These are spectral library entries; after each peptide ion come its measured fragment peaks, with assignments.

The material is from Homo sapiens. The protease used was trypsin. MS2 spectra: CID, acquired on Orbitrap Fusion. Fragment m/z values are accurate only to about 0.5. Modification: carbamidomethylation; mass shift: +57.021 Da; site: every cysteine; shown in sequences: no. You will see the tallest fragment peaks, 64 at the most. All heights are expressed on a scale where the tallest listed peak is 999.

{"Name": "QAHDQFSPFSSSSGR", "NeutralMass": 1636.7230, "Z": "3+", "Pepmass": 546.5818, "peaks": [[185.22, 57], [202.08, 181], [315.18, 85], [350.47, 57], [364.29, 71], [369.26, 105], [399.56, 91], [403.93, 91], [406.25, 58, "y4+"], [407.80, 86, "b7++"], [412.87, 313, "y8++"], [447.88, 115], [478.96, 63], [493.23, 87, "y5+"], [501.86, 56], [506.74, 122], [511.10, 90], [513.98, 169], [523.36, 84], [525.44, 91], [528.04, 58], [532.73, 65], [534.57, 92], [537.17, 132], [540.30, 83], [541.51, 122], [560.22, 66], [580.32, 366, "y6+"], [581.25, 103, "y6+ isotope"], [582.22, 63], [584.49, 65], [596.38, 62], [597.63, 89], [598.64, 81], [605.23, 97], [613.55, 999], [614.35, 107], [615.17, 56], [631.27, 56], [656.86, 75], [663.10, 931], [664.00, 143], [687.84, 56], [690.25, 99], [699.05, 70], [702.40, 56], [704.11, 80, "b13++"], [705.29, 74], [710.47, 58], [719.62, 667, "y13++"], [720.42, 153], [726.53, 74], [727.31, 180, "y7+ or b6+"], [728.32, 124], [760.41, 67], [796.35, 106, "b7-H2O+"], [797.33, 66], [798.25, 72], [814.40, 163, "b7+"], [815.37, 93, "b7+ isotope"], [824.38, 254, "y8+"], [825.34, 210], [889.51, 81], [897.11, 64]]}
Est. probability: 0.99

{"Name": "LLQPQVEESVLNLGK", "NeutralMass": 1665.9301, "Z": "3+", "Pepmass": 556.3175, "peaks": [[185.12, 346], [199.22, 270, "a2+"], [229.22, 984], [310.30, 363], [334.16, 263], [355.27, 276, "b3+"], [371.87, 248], [381.40, 329], [424.13, 366], [431.37, 293, "y4+"], [454.36, 274], [455.44, 439], [459.07, 333], [480.14, 307], [481.41, 453], [485.26, 271], [486.41, 397], [513.16, 572, "b9++"], [521.77, 306], [527.54, 281], [528.39, 436], [530.32, 267], [532.63, 999], [539.53, 340], [544.39, 704, "y5+"], [545.41, 422], [547.88, 324], [551.23, 591], [563.08, 517], [585.04, 719], [586.11, 328], [602.68, 261], [603.46, 358], [604.26, 274], [612.31, 267], [634.22, 329], [643.39, 327, "y6+"], [657.24, 298, "y12++"], [665.19, 323], [669.81, 695], [672.44, 398], [676.97, 774], [679.17, 466], [720.53, 381], [721.19, 263, "y13++"], [723.95, 452], [730.52, 884, "y7+"], [731.46, 294, "y7+ isotope"], [733.55, 594], [753.42, 250], [777.30, 328, "y14++"], [808.37, 258, "b7+"], [859.44, 476, "y8+"], [860.41, 267, "y8+ isotope"], [867.45, 360], [884.56, 390], [893.47, 586], [894.50, 544], [909.51, 361], [927.45, 252], [937.65, 279, "b8+"], [1000.50, 270], [1011.49, 369], [1124.61, 252]]}
Est. probability: 0.99

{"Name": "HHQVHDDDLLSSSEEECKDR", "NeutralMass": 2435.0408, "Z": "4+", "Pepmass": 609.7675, "peaks": [[221.11, 134], [355.04, 958], [414.99, 121], [461.61, 126], [492.58, 378, "b8++"], [493.35, 211], [525.97, 136], [535.34, 140], [548.41, 173], [549.45, 470, "b9++"], [550.60, 215], [563.02, 244], [572.05, 152], [575.62, 186], [576.45, 163], [578.27, 267, "y4+"], [579.30, 193], [583.16, 177], [588.66, 150], [592.72, 130], [601.11, 447], [605.04, 392], [605.89, 999, "b10++"], [606.72, 174], [612.59, 138], [613.91, 574, "y10++"], [614.93, 156], [621.26, 133, "b5-H2O+"], [624.41, 552], [640.66, 191], [645.87, 208, "y16+++"], [649.18, 158, "b11++"], [663.02, 194], [670.47, 422, "y11++"], [684.12, 136], [696.88, 324], [706.17, 119], [707.37, 240, "y5+"], [710.15, 139], [710.86, 122], [714.87, 848], [716.20, 181], [716.95, 131], [718.39, 139], [721.40, 156], [722.25, 167], [727.08, 217, "y12++"], [755.39, 246], [760.69, 225], [767.49, 909, "y19+++"], [768.42, 121], [771.24, 131], [801.00, 132, "b14++"], [836.44, 162, "y6+"], [845.50, 126], [857.40, 123], [866.04, 142], [866.90, 133], [872.25, 121], [899.61, 344, "y15++"], [900.51, 268], [1141.07, 138], [1301.03, 129], [1357.53, 139]]}
Est. probability: 0.99

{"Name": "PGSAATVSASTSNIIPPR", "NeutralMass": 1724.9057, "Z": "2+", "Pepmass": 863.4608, "peaks": [[369.24, 738, "y3+"], [467.26, 140, "b6-H2O+"], [566.38, 166, "b7-H2O+"], [567.42, 146], [584.43, 229, "b7+"], [605.71, 660], [606.48, 158], [661.27, 149], [671.38, 147, "b8+"], [674.08, 356], [675.04, 200], [684.86, 142], [689.17, 214], [707.40, 157, "y14++"], [708.55, 212], [716.98, 273], [718.02, 314], [724.39, 159, "b9-H2O+"], [742.40, 188, "b9+"], [765.80, 405], [766.84, 195], [787.15, 169], [789.83, 167], [792.64, 150], [798.83, 160], [805.37, 192], [811.45, 140, "b10-H2O+"], [814.76, 446], [815.61, 665], [825.62, 160], [829.09, 324], [831.37, 177], [832.37, 301], [846.91, 173], [854.65, 999, "prec-H2O++"], [855.70, 696], [856.52, 166], [857.47, 255], [893.53, 150], [973.56, 145], [984.57, 270, "y9+"], [985.67, 236], [1016.67, 148], [1055.60, 159, "y10+"], [1056.64, 141], [1072.63, 175], [1142.68, 745, "y11+"], [1143.64, 351, "y11+ isotope"], [1144.58, 220], [1151.53, 219], [1209.66, 152], [1210.67, 500], [1211.70, 187], [1241.74, 349, "y12+"], [1242.72, 184, "y12+ isotope"], [1245.61, 142], [1280.56, 154], [1339.64, 195], [1342.82, 224, "y13+"], [1343.67, 243], [1344.81, 145], [1357.76, 328, "b15+"], [1358.69, 260, "b15+ isotope"], [1359.78, 161]]}
Est. probability: 0.99

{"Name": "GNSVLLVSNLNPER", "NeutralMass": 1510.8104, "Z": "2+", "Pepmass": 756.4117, "peaks": [[340.16, 281, "b4-H2O+"], [354.19, 264], [358.17, 288, "b4+"], [443.20, 354], [460.14, 266], [478.11, 277], [509.27, 265], [511.15, 251], [515.23, 342, "y4+"], [544.34, 389], [556.51, 393], [560.42, 643], [561.34, 937], [567.32, 331], [576.12, 307], [588.80, 411], [590.31, 329], [591.44, 303], [628.74, 380], [633.33, 257], [657.48, 250], [659.11, 550], [666.16, 578], [674.65, 311], [711.03, 291], [719.61, 275], [731.23, 306], [739.34, 518], [742.44, 346, "y6+"], [747.14, 999, "prec-H2O++"], [748.08, 858], [792.77, 281], [829.35, 856, "y7+"], [830.53, 472, "y7+ isotope"], [831.43, 268], [840.85, 375], [857.85, 468], [884.31, 313, "b9+"], [891.35, 252], [902.81, 378], [911.66, 290], [913.47, 353], [928.45, 357, "y8+"], [929.45, 628], [1025.50, 355], [1041.46, 279, "y9+"], [1042.46, 691], [1044.51, 389], [1060.56, 431], [1062.45, 247], [1068.48, 434], [1069.70, 260], [1070.49, 333], [1154.59, 655, "y10+"], [1155.61, 532, "y10+ isotope"], [1167.69, 334], [1175.52, 283], [1177.15, 291], [1198.51, 378], [1229.21, 291], [1232.67, 372], [1255.87, 360], [1316.52, 317], [1326.37, 326]]}
Est. probability: 0.99